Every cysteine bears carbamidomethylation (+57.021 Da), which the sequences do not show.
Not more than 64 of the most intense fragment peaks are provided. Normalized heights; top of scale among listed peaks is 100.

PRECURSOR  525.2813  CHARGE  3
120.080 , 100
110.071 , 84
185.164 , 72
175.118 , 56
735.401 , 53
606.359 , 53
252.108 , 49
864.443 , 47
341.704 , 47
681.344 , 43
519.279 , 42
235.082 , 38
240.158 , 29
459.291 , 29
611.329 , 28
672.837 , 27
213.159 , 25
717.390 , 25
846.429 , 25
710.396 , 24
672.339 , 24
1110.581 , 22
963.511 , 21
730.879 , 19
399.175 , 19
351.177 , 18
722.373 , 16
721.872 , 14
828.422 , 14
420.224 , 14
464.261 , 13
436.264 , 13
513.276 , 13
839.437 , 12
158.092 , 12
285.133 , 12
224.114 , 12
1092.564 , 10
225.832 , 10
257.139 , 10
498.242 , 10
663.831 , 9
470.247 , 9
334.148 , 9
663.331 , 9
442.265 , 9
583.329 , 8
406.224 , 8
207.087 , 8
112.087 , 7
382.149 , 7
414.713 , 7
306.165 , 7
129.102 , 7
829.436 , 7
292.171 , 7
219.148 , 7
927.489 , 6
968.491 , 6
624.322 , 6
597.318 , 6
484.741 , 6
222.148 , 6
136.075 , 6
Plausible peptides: {"LIHELEEERHLR": "90%"}
Modifications: none
Calculated monoisotopic mass: 1572.8372 Da
Mass error: -9.6 ppm
Explained intensity: 38%
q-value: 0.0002
Source protein: Nck-associated protein 5 (NCKAP5, O14513)
Precursor neutral mass: 1572.822 Da
Residues the ladder does not order: I2-L5, E8-L11
Peak annotations: 110.071: imm(H); 175.118: y1; 735.401: b6; 606.359: b5; 864.443: b7; 519.279: precursor-H2O^3; 717.390: b6-H2O; 846.429: b7-H2O; 710.396: y5; 730.879: y11^2; 722.373: y11-NH3^2; 721.872: y11-H2O^2; 420.224: y6^2; 839.437: y6; 158.092: y1-NH3; 112.087: imm(R-NH3); 968.491: y7; 484.741: y7^2

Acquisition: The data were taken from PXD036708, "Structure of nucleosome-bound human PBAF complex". Species: Homo sapiens. The sample: strain: Expi293F; material: purified recombinant PBAF complex bound to acetylated nucleosome; treatment: DSS cross-linking with ADP-BeF3. Cleavage enzyme: trypsin. Mass spectrometer: Q Exactive. Fragmentation method: HCD.